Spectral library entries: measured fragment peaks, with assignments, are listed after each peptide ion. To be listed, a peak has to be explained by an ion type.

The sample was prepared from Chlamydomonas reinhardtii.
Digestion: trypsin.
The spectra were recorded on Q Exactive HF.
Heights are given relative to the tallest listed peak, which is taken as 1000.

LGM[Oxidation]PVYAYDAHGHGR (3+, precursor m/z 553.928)
136.076|56 Imm-Y
169.134|102 internal PV-CO
171.113|69 b2
175.119|101 y1
197.128|81 internal PV
282.143|66 y5^2
360.192|70 internal PVY
369.200|48 y3
426.220|220 y4
456.709|50 y8^2
492.227|70 y9^2
563.281|123 y5
573.758|184 y10^2
623.295|78 y11^2
634.318|413 y6
749.346|334 y7
912.411|442 y8
983.447|512 y9
1146.508|1000 y10
Match confidence: 0.99

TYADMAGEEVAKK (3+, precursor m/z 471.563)
129.103|134 y1-H2O
136.076|145 Imm-Y
147.113|66 y1
237.124|405 a2
265.117|61 b2
275.208|52 y2
318.114|68 internal ADM
346.247|91 y3
350.137|71 internal YAD
742.412|60 y7-H2O
760.421|732 y7
831.462|1000 y8
Match confidence: 0.99